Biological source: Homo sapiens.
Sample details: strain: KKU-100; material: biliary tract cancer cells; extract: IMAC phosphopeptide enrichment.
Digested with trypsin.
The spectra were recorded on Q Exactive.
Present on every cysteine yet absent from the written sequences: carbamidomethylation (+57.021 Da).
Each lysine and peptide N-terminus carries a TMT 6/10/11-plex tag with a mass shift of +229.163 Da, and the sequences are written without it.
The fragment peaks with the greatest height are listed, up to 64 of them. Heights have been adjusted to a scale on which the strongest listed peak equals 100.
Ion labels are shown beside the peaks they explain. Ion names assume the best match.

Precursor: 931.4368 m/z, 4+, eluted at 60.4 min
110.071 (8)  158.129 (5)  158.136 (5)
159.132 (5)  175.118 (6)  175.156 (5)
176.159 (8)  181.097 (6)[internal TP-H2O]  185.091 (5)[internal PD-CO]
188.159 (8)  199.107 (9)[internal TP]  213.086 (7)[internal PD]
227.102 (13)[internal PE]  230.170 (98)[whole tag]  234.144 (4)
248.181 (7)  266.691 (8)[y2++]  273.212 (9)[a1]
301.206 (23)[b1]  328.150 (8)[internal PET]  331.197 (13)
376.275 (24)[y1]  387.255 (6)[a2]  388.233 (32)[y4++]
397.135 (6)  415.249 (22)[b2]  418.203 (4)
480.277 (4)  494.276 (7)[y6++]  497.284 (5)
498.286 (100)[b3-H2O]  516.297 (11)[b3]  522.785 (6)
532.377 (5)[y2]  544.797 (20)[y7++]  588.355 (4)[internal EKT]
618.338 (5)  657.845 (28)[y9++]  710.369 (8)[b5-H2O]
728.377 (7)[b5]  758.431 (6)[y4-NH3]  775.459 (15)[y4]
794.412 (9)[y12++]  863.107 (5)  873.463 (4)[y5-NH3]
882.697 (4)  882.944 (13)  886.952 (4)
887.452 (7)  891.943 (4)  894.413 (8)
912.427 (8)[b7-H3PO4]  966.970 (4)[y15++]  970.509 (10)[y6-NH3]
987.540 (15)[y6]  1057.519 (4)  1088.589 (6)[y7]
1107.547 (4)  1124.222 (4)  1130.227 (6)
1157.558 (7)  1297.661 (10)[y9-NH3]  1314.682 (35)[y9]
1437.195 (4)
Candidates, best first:
- ANTPDS[Phospho]DIT[Phospho]EKTEDSSVPETPDNERK: 0.70
- ANTPDS[Phospho]DITEKT[Phospho]EDSSVPETPDNERK: 0.10
- ANT[Phospho]PDSDIT[Phospho]EKTEDSSVPETPDNERK: 0.05